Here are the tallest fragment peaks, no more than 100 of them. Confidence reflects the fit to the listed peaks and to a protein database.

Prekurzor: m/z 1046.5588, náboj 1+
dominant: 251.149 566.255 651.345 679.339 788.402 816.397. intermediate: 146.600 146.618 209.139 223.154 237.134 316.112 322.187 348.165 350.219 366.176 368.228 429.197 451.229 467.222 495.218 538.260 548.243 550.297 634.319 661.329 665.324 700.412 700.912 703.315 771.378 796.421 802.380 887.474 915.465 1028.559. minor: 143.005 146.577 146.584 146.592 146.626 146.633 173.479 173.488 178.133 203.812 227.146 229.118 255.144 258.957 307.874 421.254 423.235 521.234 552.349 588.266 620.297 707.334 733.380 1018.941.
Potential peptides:
* HLDEAIHVL (99%)
PTMs: none | Error: -3.9 ppm | Matched intensity: 80% | Backbone bonds with an ion: 7 of 8 | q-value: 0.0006 | Taxon: Homo sapiens | Precursor neutral mass: 1045.552 Da
Assigned peaks:
- b_5, 566.255
- b_6, 679.339
- b_7, 816.397
- a_7, 788.402
- b_2, 251.149
- a_6, 651.345
- a_5, 538.260
- b_4, 495.218
- b_8, 915.465
- y_3, 368.228
- a_8, 887.474
- int HV, 237.134
- b_3, 366.176
- a_2, 223.154
- int LDEA, 429.197
- b_5-H2O, 548.243
- b_6-H2O, 661.329
- int AIH, 322.187
- a_4, 467.222
- int HV-CO, 209.139
- int EAIH, 451.229
- y_3-H2O, 350.219
- int DEA, 316.112
- y_7, 796.421
- int AIHV, 421.254
- y_5, 552.349
- int LD, 229.118

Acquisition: The sample was obtained from Homo sapiens. Was there a digestion step? No, the peptides were measured without protease treatment. Data acquired on Orbitrap Fusion.